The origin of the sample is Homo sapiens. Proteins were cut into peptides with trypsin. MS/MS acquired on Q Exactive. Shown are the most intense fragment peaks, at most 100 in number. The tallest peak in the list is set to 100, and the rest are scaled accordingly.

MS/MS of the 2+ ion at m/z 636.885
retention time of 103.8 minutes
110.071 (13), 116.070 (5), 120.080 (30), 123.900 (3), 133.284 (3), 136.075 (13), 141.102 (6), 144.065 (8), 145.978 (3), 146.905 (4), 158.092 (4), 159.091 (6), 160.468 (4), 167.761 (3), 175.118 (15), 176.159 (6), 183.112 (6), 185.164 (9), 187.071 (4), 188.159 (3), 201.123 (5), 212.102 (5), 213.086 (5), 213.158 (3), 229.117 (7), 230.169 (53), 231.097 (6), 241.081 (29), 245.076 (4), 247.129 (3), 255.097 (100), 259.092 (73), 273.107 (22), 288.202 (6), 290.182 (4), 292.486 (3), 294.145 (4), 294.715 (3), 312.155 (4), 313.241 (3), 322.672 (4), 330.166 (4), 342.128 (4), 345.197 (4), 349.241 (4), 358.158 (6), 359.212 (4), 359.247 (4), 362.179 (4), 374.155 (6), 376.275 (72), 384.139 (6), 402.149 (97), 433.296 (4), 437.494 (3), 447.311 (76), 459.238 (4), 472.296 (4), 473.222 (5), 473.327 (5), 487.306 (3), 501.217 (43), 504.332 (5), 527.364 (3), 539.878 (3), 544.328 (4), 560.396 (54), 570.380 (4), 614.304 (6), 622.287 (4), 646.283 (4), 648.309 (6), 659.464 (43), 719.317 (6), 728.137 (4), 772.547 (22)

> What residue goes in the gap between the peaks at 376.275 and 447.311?
A gap of 71.036 fits alanine (A), residue mass 71.037.

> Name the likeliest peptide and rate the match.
{"(+42.01)-TEEVIVIAK(+229.16)": 0.99}

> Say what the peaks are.
* 116.070 = a1
* 144.065 = b1
* 185.164 = internal VI-CO
* 201.123 = internal EV-CO
* 213.158 = internal VI
* 229.117 = internal EV
* 230.169 = whole tag
* 231.097 = internal EE-CO
* 241.081 = internal EE-H2O
* 255.097 = b2-H2O
* 259.092 = internal EE
* 273.107 = b2
* 358.158 = internal EEV
* 359.247 = y1-NH3
* 374.155 = a3
* 376.275 = y1
* 384.139 = b3-H2O
* 402.149 = b3
* 447.311 = y2
* 473.222 = a4
* 501.217 = b4
* 560.396 = y3
* 614.304 = b5
* 659.464 = y4
* 772.547 = y5

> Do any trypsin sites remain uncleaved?
No, none.

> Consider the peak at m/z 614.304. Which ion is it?
At m/z 614.304 the ion is b5, which denotes the first 5 residues (TEEVI), charge 1+.

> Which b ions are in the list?
b1, b2, b3, b4 and b5.